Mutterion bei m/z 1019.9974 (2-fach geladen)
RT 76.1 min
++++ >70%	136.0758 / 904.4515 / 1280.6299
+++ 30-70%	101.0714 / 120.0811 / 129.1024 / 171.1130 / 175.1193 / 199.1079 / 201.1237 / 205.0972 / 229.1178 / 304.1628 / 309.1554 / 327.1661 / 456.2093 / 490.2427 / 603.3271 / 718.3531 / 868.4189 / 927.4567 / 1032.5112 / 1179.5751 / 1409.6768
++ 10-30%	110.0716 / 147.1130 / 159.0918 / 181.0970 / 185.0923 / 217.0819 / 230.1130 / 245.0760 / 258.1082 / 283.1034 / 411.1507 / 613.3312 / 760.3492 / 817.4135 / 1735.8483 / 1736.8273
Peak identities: 904.4515 = y7, 1280.6299 = y10, 603.3271 = y4, 120.0811 = imm. F, 1179.5751 = y9, 175.1193 = y1, 1032.5112 = y8, 1409.6768 = y11, 309.1554 = int PTQ-H2O, 456.2093 = int PTQE, 205.0972 = b2, 327.1661 = int PTQ, 718.3531 = y5, 304.1628 = b3, 201.1237 = int DL-CO, 490.2427 = y3, 199.1079 = int PT, 101.0714 = imm. Q, 171.1130 = int PT-CO, 868.4189 = y14^2+, 229.1178 = int DL, 258.1082 = int QE, 1735.8483 = b15, 817.4135 = y6, 230.1130 = int TQ, 159.0918 = imm. W, 181.0970 = int PT-H2O
Putative IDs:
1. FGVPTQETFQSVDLWER: high, 99%
Molecular formula: C93H135N23O29; Precursor mass error: +0.3 ppm; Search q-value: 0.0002; Species: Drosophila melanogaster; Stretches of unproven order: F1-G2, P4-Q6

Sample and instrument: Derived from Drosophila melanogaster. Proteins were digested with trypsin. Acquired on Q Exactive with HCD.